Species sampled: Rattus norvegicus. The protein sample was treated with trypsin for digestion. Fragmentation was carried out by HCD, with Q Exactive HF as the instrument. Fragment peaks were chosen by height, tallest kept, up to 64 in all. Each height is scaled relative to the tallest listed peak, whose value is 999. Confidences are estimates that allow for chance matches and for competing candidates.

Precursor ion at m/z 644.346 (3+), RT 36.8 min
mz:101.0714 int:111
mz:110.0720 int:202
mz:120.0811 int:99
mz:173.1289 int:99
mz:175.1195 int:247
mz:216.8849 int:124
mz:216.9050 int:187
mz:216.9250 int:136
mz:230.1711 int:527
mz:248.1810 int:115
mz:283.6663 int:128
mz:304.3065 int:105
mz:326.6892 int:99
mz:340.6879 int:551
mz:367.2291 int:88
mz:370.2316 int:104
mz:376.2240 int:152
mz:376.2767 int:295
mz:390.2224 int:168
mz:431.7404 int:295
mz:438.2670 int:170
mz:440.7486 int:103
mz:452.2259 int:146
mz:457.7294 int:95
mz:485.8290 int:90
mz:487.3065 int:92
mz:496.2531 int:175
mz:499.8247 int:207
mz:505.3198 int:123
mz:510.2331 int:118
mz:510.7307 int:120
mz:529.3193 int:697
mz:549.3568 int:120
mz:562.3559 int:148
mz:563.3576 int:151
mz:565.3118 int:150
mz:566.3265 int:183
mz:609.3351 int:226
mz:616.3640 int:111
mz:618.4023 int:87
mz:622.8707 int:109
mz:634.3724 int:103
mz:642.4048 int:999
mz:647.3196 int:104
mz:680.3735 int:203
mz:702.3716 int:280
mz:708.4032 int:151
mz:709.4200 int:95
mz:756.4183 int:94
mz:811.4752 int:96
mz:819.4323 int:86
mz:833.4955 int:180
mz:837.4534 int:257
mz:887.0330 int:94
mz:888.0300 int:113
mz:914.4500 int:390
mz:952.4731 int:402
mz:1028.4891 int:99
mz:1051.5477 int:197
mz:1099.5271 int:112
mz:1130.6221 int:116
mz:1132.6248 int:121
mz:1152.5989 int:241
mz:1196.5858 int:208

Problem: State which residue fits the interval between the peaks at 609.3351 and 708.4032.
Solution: Gap 99.0681: valine (V), residue mass 99.0684.

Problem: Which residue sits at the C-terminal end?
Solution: Residue: arginine (R).

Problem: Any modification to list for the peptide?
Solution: Affirmative: a TMT 6/10/11-plex tag on the N-terminus.

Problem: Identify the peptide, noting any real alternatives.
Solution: (tmt)-HAQNVTVDEVISAYR, 99%

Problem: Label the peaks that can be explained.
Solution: imm Q = 101.0714, imm H = 110.0720, y1 = 175.1195, cleaved tag = 230.1711, b3 2+ = 283.6663, b4 2+ = 340.6879, b1 = 367.2291, b5 2+ = 390.2224, b6-H2O 2+ = 431.7404, b2 = 438.2670, b6 2+ = 440.7486, y4 = 496.2531, b3 = 566.3265, y5 = 609.3351, b4 = 680.3735, y6 = 708.4032, y7-H2O = 819.4323, y7 = 837.4534, y8 = 952.4731, y9 = 1051.5477, y10 = 1152.5989

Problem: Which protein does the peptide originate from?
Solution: Protein phosphatase 1 regulatory subunit 37 (Ppp1r37, B2RYF1), residues 71 to 85.